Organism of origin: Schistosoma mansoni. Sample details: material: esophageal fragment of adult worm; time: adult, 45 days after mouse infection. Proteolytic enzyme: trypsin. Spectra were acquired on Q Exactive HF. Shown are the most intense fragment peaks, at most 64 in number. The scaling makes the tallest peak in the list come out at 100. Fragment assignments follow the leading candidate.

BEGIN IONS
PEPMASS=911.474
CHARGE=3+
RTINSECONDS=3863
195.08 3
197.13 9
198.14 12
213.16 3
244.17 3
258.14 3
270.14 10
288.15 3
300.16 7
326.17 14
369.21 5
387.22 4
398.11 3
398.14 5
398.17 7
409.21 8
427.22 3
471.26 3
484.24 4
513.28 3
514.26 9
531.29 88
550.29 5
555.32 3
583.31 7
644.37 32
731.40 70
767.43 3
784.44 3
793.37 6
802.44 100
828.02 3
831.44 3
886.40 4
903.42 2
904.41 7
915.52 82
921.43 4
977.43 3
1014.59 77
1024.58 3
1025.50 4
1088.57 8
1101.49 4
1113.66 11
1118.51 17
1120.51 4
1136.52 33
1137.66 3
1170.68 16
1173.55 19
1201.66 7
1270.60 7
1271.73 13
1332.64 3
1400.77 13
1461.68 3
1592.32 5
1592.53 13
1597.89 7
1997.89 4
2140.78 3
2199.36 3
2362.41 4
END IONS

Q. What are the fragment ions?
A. y5+ at 531.29, y6+ +L at 644.37, y7+ +S at 731.40, y8+ +A at 802.44, y9+ +L at 915.52, y10+ +V at 1014.59, y11+ +V at 1113.66, y12+ +G at 1170.68, y13+ +T at 1271.73, y14+ +E at 1400.77, b3+ +VST at 288.15, b4+ +V at 387.22, b5+ +Y at 550.29, b7+ +NE at 793.37, b9+ +GA at 921.43, b11+ +SQ at 1136.52, b13+ +PV at 1332.64, b14+ +E at 1461.68, y5-H2O+ at 513.28, y5-NH3+ at 514.26, y8-H2O+ at 784.44, b3-H2O+ at 270.14, b4-H2O+ at 369.21, b9-H2O+ at 903.42, b11-H2O+ at 1118.51, int PV at 197.13, int VL at 213.16, int TGV at 258.14, int PTT at 300.16, int PVE at 326.17, int PVET at 427.22, int PVETG at 484.24, int PVETGV at 583.31

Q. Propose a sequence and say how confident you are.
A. VSTVYNEGASQPVETGVVLASLPTTGR
Certainty: 99%

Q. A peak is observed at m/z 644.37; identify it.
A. It is y6+ at m/z 644.37: the last 6 residues (LPTTGR), charge 1+.

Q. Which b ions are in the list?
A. b3, b4, b5, b7, b9, b11, b13 and b14.

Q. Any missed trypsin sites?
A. No, none.